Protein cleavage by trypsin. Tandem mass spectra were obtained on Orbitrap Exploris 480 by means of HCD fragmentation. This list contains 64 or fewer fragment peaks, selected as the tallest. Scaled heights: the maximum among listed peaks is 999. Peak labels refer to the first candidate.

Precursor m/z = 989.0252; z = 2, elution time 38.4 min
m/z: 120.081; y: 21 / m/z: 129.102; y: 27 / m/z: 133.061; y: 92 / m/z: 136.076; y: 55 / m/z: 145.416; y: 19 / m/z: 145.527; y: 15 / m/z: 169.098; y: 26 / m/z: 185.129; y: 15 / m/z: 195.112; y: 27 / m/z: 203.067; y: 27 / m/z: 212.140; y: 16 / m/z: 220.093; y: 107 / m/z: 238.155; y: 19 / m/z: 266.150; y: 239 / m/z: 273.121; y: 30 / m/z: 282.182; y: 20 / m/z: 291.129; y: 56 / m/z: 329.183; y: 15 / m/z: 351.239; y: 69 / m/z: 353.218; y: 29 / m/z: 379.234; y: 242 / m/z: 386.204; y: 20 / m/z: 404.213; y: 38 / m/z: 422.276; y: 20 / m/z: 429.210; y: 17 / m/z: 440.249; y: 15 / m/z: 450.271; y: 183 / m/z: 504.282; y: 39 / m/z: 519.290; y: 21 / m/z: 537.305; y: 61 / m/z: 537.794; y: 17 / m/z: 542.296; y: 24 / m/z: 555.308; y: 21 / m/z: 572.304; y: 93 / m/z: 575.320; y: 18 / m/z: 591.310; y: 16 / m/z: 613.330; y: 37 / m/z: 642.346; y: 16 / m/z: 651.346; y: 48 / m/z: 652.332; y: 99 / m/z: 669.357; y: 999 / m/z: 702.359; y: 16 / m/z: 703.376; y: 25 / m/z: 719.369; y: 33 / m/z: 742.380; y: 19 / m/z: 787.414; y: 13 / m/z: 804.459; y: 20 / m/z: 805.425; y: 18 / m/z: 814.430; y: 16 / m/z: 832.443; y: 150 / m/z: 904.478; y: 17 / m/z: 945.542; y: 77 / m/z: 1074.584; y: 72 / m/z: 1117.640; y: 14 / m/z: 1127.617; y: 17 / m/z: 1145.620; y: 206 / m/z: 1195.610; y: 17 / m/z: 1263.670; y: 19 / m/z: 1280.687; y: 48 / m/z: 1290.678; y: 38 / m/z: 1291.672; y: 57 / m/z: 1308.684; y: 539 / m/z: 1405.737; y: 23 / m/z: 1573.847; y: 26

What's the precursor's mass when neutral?
Mass (neutral) 1976.036 Da, computed as (m/z − 1.00728) × 2.

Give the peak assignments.
133.061 [y1 +N], 220.093 [y2 +S], 291.129 [y3 +A], 404.213 [y4 +I], 572.304 [y6 +PA], 669.357 [y7 +P], 504.282 [b4], 591.310 [b5 +S], 719.369 [b6 +Q], 945.542 [b8 +IL], 1074.584 [b9 +E], 537.794 [b9^2], 1145.620 [b10 +A], 1308.684 [b11 +Y], 1405.737 [b12 +P], 703.376 [b12^2], 787.414 [b14^2 +PA], 203.067 [y2-17], 273.121 [y3-18], 386.204 [y4-18], 651.346 [y7-18], 652.332 [y7-17], 1127.617 [b10-18], 1290.678 [b11-18], 1280.687 [a11], 169.098 [internal PA], 185.129 [internal AI], 195.112 [internal PP], 266.150 [internal PPA], 282.182 [internal PAI], 329.183 [internal SQI], 353.218 [internal PAIA], 379.234 [internal PPAI], 429.210 [internal AYPP], 440.249 [internal PAIAS], 450.271 [internal PPAIA], 537.305 [internal PPAIAS], 120.081 [F immonium], 136.076 [Y immonium], 1291.672 [b11-18 isotope]

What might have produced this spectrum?
KEFVSQILEAYPPAIASN
ID confidence: near certain, 99%

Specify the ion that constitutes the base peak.
mz=669.357; ion=y7; description=the last 7 residues (PPAIASN), charge 1+

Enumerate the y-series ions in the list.
y1, y2, y3, y4, y6 and y7.

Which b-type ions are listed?
b4, b5, b6, b8, b9, b10, b11, b12 and b14.

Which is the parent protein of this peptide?
DUF4136 domain-containing protein (Celly_0689, F0RBQ7, Cellulophaga lytica), residues 167 to 184.